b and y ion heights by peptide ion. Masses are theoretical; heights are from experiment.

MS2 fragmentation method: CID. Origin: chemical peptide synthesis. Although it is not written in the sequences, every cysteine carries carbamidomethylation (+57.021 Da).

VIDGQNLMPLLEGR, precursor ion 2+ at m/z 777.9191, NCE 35
232.140;3 y2 | 328.187;1 b3 | 361.183;8 y3 | 385.208;2 b4 | 474.267;7 y4
513.267;3 b5 | 587.351;3 y5 | 614.329;2 y11++ | 627.310;26 b6 | 671.843;28 y12++
684.404;100 y6 | 728.385;9 y13++ | 740.394;19 b7 | 815.444;52 y7 | 871.434;30 b8
928.528;13 y8 | 1042.571;16 y9 | 1081.571;4 b10 | 1170.630;3 y10 | 1194.655;8 b11
1227.651;5 y11 | 1323.698;7 b12 | 1342.678;13 y12 | 1380.719;2 b13

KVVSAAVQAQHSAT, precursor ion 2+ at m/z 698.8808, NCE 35
228.171;2 b2 | 327.239;7 b3 | 414.271;3 b4 | 415.194;9 y4 | 485.308;10 b5
543.252;5 y5 | 556.345;14 b6 | 560.317;26 b11++ | 585.299;2 y12++ | 603.833;38 b12++
614.289;16 y6 | 634.833;1 y13++ | 639.352;100 b13++ | 655.414;25 b7 | 742.348;15 y7
783.472;18 b8 | 841.416;16 y8 | 854.509;11 b9 | 912.453;21 y9 | 982.568;24 b10
983.490;15 y10 | 1070.522;23 y11 | 1119.627;5 b11 | 1169.591;17 y12 | 1268.659;6 y13

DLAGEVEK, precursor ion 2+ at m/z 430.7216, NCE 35
147.113;2 y1 | 229.118;38 b2 | 276.155;2 y2 | 300.155;16 b3 | 375.224;1 y3
561.288;44 y5 | 632.325;100 y6 | 714.330;3 b7

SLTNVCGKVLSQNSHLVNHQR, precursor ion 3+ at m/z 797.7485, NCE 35
302.171;2 b3 | 303.178;4 y2 | 327.178;2 y5++ | 440.236;7 y3 | 452.249;7 y7++
480.253;9 b9++ | 495.765;4 y8++ | 515.282;13 b5 | 536.795;4 b10++ | 552.786;2 y9++
554.279;20 y4 | 580.311;2 b11++ | 616.816;4 y10++ | 653.348;33 y5 | 660.332;24 y11++
675.313;9 b6 | 701.361;2 b13++ | 716.874;20 y12++ | 732.334;9 b7 | 744.877;20 b14++
766.432;100 y6 | 813.407;7 b15++ | 830.456;9 y14++ | 858.966;15 y15++ | 860.429;7 b8
869.949;17 b16++ | 903.491;13 y7 | 919.483;7 b17++ | 938.982;83 y16++ | 959.498;9 b9
976.505;9 b18++ | 988.516;22 y17++ | 990.523;4 y8 | 1045.034;28 b19++ | 1072.582;4 b10
1096.061;41 y19++ | 1104.566;7 y9 | 1109.063;11 b20++ | 1319.656;2 y11 | 1488.748;2 b14

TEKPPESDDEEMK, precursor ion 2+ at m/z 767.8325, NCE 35
278.153;3 y2 | 359.193;4 b3 | 407.196;1 y3 | 456.245;3 b4 | 536.238;5 y4
540.214;1 y9++ | 588.740;19 y10++ | 651.265;6 y5 | 652.787;35 y11++ | 682.341;4 b6
694.780;1 b12++ | 717.309;3 y12++ | 853.324;4 y7 | 884.400;5 b8 | 982.367;3 y8
999.427;5 b9 | 1079.420;9 y9 | 1128.469;2 b10 | 1176.473;100 y10 | 1257.512;6 b11
1304.568;2 y11 | 1388.552;2 b12

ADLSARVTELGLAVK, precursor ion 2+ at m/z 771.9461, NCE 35
246.181;3 y2 | 317.218;3 y3 | 357.201;1 b7++ | 430.302;2 y4 | 458.225;2 b5
472.246;1 b9++ | 487.324;4 y5 | 528.788;1 b10++ | 543.338;2 y10++ | 557.299;8 b11++
578.856;1 y11++ | 600.408;13 y6 | 614.326;9 b6 | 622.372;2 y12++ | 649.359;6 b13++
678.914;100 y13++ | 698.893;3 b14++ | 713.394;3 b7 | 729.451;4 y7 | 736.428;3 y14++
814.442;3 b8 | 830.498;3 y8 | 929.567;2 y9 | 943.484;11 b9 | 1056.568;6 b10
1113.590;9 b11 | 1226.674;7 b12 | 1297.711;16 b13 | 1396.779;15 b14

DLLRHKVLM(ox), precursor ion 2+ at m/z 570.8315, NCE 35
166.053;7 y1 | 229.118;3 b2 | 279.137;21 y2 | 342.202;1 b3 | 378.206;6 y3
382.232;8 b6++ | 400.234;2 y6++ | 431.767;22 b7++ | 456.776;7 y7++ | 488.309;100 b8++
498.303;11 b4 | 506.301;12 y4 | 513.318;51 y8++ | 635.362;9 b5 | 643.360;8 y5
763.457;23 b6 | 799.461;4 y6 | 862.526;29 b7 | 912.545;2 y7 | 975.610;15 b8

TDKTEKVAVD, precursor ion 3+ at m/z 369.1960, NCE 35
134.045;29 y1 | 173.092;3 b3++ | 217.082;8 b2 | 233.113;3 y2 | 330.682;1 y6++
345.177;4 b3 | 352.185;5 b6++ | 401.719;3 b7++ | 437.237;6 b8++ | 445.253;7 y8++
446.225;4 b4 | 486.772;100 b9++ | 502.767;20 y9++ | 531.314;1 y5 | 575.267;9 b5
802.430;2 b7